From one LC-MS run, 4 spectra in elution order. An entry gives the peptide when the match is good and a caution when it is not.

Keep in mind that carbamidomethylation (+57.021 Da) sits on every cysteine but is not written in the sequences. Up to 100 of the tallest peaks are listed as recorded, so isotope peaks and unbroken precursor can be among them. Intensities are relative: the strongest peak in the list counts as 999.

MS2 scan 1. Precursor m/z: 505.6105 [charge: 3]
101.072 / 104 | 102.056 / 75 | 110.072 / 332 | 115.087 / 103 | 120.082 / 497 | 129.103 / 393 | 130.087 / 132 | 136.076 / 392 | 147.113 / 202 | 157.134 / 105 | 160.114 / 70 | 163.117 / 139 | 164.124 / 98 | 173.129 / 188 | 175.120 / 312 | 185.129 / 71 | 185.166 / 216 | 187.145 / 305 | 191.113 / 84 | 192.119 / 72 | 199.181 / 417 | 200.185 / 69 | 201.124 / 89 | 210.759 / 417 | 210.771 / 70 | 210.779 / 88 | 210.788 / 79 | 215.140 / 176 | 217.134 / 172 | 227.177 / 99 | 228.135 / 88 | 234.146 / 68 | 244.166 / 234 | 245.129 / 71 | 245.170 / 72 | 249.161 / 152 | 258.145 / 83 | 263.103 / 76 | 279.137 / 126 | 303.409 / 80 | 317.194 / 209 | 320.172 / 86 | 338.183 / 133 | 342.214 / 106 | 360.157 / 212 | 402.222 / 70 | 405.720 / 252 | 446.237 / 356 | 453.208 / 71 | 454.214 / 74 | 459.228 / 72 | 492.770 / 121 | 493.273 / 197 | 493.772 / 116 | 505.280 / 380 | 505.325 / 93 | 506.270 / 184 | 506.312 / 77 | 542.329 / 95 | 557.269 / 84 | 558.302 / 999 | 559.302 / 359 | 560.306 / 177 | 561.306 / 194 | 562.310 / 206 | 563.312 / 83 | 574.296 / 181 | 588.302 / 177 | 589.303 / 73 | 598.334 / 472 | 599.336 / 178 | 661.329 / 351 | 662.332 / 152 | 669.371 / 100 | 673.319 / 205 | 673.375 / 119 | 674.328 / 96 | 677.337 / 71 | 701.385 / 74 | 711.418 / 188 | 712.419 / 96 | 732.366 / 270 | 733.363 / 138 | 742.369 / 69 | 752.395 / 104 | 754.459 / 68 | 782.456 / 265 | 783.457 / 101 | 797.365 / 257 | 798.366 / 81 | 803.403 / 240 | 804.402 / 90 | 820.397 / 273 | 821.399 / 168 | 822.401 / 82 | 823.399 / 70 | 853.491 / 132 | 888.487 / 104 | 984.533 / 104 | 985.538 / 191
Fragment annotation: 175.120 [y1 +R], 317.194 [y3 +AA], 446.237 [y4 +E], 574.296 [y5 +Q], 661.329 [y6 +S], 732.366 [y7 +A], 803.403 [y8 +A], 185.129 [b2 +AL], 598.334 [b5 +RQE], 711.418 [b6 +I], 782.456 [b7 +A], 853.491 [b8 +A], 557.269 [y5-NH3], 279.137 [y5-NH3(2+)], 157.134 [a2], 754.459 [a7], 505.280 [parent(3+)], 101.072 [imm Q], 102.056 [imm E], 599.336 [b5 13C], 662.332 [y6 13C], 712.419 [b6 13C], 733.363 [y7 13C], 783.457 [b7 13C], 804.402 [y8 13C]
ID: ALRQEIAASQEAAR with an M+1 precursor 99%
Molecular formula: C62H108N22O22
Bonds covered: 9 of 13
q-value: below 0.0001
Observed mass: 1513.810 Da (M+1 peak)

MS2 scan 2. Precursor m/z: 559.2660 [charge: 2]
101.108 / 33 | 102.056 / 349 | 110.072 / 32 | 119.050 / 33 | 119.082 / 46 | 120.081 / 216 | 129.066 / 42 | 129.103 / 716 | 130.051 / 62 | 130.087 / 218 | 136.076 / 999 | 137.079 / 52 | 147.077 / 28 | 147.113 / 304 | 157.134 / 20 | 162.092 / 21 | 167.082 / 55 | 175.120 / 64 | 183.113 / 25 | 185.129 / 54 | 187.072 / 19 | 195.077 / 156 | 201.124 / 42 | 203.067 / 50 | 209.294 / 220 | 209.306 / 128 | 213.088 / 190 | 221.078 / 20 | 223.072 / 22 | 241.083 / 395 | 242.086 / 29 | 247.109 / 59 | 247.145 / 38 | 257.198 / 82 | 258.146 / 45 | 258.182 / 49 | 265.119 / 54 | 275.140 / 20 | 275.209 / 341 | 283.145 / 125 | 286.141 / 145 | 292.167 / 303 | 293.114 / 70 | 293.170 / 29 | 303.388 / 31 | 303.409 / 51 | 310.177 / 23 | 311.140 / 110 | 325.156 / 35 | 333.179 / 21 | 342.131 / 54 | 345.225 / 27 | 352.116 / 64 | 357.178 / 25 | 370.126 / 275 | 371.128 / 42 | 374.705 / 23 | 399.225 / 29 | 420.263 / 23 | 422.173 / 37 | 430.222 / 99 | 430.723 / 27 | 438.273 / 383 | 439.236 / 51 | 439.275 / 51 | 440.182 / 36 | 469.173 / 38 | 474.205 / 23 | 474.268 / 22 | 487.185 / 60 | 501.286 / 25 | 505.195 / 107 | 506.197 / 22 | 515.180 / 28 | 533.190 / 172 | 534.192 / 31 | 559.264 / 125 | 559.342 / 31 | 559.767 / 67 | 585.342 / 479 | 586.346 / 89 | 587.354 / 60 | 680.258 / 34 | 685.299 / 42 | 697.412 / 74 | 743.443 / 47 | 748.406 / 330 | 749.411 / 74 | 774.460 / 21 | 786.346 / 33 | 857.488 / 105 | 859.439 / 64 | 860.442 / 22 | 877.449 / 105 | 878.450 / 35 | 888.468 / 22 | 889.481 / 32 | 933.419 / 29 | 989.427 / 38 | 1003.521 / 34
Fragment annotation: 147.113 [y1 +K], 275.209 [y2 +K], 438.273 [y3 +Y], 585.342 [y4 +F], 748.406 [y5 +Y], 374.705 [y5(2+)], 877.449 [y6 +E], 241.083 [b2 +EE(-h2o)], 370.126 [b3 +E], 533.190 [b4 +Y], 680.258 [b5 +F], 129.103 [y1-H2O], 130.087 [y1-NH3], 257.198 [y2-H2O], 258.182 [y2-NH3], 420.263 [y3-H2O], 859.439 [y6-H2O], 430.222 [y6-H2O(2+)], 223.072 [b2-H2O], 352.116 [b3-H2O], 515.180 [b4-H2O], 102.056 [a1], 213.088 [a2], 342.131 [a3], 505.195 [a4], 559.264 [parent(2+)], 265.119 [int. EY-CO], 283.145 [int. YF-CO], 292.167 [int. YK], 293.114 [int. EY], 311.140 [int. YF], 422.173 [int. EYF-H2O], 439.236 [int. FYK], 440.182 [int. EYF], 474.205 [int. YFY], 101.108 [imm K], 120.081 [imm F], 136.076 [imm Y], 137.079 [imm Y 13C], 242.086 [b2 13C], 293.170 [int. YK 13C], 371.128 [b3 13C], 430.723 [y6-H2O(2+) 13C], 439.275 [y3 13C], 506.197 [a4 13C], 534.192 [b4 13C], 559.767 [parent(2+) 13C], 586.346 [y4 13C], 587.354 [y4 13C2], 749.411 [y5 13C], 860.442 [y6-H2O 13C], 878.450 [y6 13C]
ID: EE(-h2o)EYFYKK 55%; alternatively E(-h2o)EEYFYKK 35%
Observed mass: 1116.517 Da

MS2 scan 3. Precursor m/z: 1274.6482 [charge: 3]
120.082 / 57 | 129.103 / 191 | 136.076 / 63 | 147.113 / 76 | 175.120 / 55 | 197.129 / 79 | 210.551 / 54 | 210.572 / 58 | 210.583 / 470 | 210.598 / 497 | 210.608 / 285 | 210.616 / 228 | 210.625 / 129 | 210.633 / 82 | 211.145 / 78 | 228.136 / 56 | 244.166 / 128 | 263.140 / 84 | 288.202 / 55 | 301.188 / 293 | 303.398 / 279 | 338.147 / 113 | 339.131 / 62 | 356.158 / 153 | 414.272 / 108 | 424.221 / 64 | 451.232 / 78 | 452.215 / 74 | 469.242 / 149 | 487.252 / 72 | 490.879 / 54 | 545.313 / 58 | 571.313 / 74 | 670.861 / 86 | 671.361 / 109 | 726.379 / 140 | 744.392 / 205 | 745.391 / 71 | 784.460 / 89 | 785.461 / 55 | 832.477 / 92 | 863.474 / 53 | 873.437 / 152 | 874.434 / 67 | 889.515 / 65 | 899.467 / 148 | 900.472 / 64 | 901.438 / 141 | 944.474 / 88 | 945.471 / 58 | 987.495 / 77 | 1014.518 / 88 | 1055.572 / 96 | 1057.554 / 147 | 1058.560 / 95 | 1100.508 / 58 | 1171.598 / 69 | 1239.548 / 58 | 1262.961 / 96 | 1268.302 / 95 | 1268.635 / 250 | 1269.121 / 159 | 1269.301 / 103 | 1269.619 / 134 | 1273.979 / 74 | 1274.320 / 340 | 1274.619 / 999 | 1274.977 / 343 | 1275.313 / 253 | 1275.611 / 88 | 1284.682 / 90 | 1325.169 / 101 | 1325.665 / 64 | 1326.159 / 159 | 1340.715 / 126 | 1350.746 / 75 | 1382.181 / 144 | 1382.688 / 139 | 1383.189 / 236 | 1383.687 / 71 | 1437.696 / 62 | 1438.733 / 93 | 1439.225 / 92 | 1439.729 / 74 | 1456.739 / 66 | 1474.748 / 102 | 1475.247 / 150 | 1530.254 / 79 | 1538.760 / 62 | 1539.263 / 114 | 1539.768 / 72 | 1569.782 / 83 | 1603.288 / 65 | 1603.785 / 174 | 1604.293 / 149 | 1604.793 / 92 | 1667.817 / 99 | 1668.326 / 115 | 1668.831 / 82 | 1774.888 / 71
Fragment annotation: 147.113 [y1 +K], 244.166 [y2 +P], 301.188 [y3 +G], 414.272 [y4 +L], 545.313 [y5 +M], 899.467 [y8 +PEQ], 1055.572 [y9 +R], 1340.715 [y11 +WV], 670.861 [y11(2+)], 1569.782 [y13 +ND], 1268.635 [y21(2+)], 1325.169 [y22(2+) +L], 1382.181 [y23(2+) +N], 1438.733 [y24(2+) +I], 1538.760 [y26(2+) +EA], 1603.288 [y27(2+) +E], 487.252 [b5], 744.392 [b7 +KE], 873.437 [b8 +E], 944.474 [b9 +A], 1057.554 [b10 +I], 1171.598 [b11 +N], 1284.682 [b12 +L], 671.361 [b13(2+) +G], 129.103 [y1-H2O], 1530.254 [y26-NH3(2+)], 356.158 [b4-H2O], 469.242 [b5-H2O], 726.379 [b7-H2O], 1268.302 [parent-NH3(3+)], 1273.979 [parent(3+)], 120.082 [imm F], 136.076 [imm Y], 745.391 [b7 13C], 874.434 [b8 13C], 900.472 [y8 13C], 945.471 [b9 13C], 1058.560 [b10 13C], 1274.320 [parent(3+) 13C], 1325.665 [y22(2+) 13C], 1326.159 [y22(2+) 13C2], 1382.688 [y23(2+) 13C], 1383.189 [y23(2+) 13C2], 1383.687 [y23(2+) 13C3], 1439.225 [y24(2+) 13C], 1439.729 [y24(2+) 13C2], 1539.263 [y26(2+) 13C], 1539.768 [y26(2+) 13C2], 1603.785 [y27(2+) 13C], 1604.293 [y27(2+) 13C2], 1604.793 [y27(2+) 13C3]
ID: NGTTLKEEAINLGYLTEQQFNDWVRPEQMLGPK with an M+2 precursor 98%
Molecular formula: C169H263N45O54S
Bonds covered: 18 of 32
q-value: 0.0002
Observed mass: 3820.923 Da (M+2 peak)

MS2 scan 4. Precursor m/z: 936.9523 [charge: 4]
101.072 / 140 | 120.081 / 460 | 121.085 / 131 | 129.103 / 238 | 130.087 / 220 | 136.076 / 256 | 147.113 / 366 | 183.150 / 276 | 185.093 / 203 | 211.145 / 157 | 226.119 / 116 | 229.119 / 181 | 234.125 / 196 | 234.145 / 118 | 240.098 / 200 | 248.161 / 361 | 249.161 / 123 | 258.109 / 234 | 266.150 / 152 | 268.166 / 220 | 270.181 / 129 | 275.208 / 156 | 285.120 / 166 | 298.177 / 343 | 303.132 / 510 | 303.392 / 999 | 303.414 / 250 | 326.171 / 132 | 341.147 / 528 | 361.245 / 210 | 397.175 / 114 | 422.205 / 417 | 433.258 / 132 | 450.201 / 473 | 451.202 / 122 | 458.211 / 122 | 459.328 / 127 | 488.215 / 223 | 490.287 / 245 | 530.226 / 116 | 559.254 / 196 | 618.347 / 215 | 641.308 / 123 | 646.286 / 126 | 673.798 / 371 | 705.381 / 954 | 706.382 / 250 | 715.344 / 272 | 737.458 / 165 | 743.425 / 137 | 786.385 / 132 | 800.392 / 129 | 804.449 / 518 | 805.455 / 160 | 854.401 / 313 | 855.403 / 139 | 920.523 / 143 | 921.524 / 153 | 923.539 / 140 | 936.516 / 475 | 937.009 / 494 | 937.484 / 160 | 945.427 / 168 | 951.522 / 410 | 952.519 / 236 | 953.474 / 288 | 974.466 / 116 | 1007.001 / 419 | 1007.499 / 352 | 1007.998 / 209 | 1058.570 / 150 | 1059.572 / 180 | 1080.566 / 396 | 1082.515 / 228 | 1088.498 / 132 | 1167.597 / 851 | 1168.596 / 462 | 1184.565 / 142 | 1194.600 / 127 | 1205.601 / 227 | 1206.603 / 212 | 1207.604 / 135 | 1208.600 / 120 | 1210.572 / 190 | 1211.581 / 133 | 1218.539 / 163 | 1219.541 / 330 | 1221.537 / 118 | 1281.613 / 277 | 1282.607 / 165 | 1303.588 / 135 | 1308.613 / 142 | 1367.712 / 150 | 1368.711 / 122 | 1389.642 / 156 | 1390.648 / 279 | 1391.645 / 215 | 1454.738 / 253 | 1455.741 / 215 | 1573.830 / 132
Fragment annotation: 147.113 [y1 +K], 248.161 [y2 +T], 361.245 [y3 +L], 490.287 [y4 +E], 618.347 [y5 +Q], 705.381 [y6 +S], 804.449 [y7 +V], 951.522 [y8 +F], 1080.566 [y9 +E], 1167.597 [y10 +S], 1367.712 [y12 +SL], 1454.738 [y13 +S], 1007.001 [y19(2+)], 303.132 [b3 +STN], 450.201 [b4 +F], 715.344 [b7 +PPA], 786.385 [b8 +A], 974.466 [b10 +TS], 1088.498 [b12 +GG], 1303.588 [b15 +SGA], 129.103 [y1-H2O], 130.087 [y1-NH3], 285.120 [b3-H2O], 530.226 [b5-NH3], 422.205 [a4], 226.119 [int. PAG], 266.150 [int. PPA], 341.147 [int. PAGD], 488.215 [int. PAGDF], 559.254 [int. PAGDFA], 101.072 [imm Q], 120.081 [imm F], 121.085 [imm F 13C], 451.202 [b4 13C], 706.382 [y6 13C], 805.455 [y7 13C], 952.519 [y8 13C], 1007.499 [y19(2+) 13C], 1007.998 [y19(2+) 13C2], 1168.596 [y10 13C], 1368.711 [y12 13C], 1455.741 [y13 13C]
ID: STNFPPAATSGGSGAVEQAPAGDFASSLSEFVSQELTK with an M+2 precursor 95%; alternatively STNFPPAATSGGSGAVEQ(deam)APAGDFASSLSEFVSQELTK with an M+1 precursor 5%
Molecular formula: C162H248N42O60
Bonds covered: 20 of 37
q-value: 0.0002
Observed mass: 3743.780 Da (M+2 peak)

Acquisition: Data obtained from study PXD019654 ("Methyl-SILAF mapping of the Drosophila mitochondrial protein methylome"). The material is from Drosophila melanogaster. Proteins were subjected to digestion with trypsin. Ions fragmented via HCD.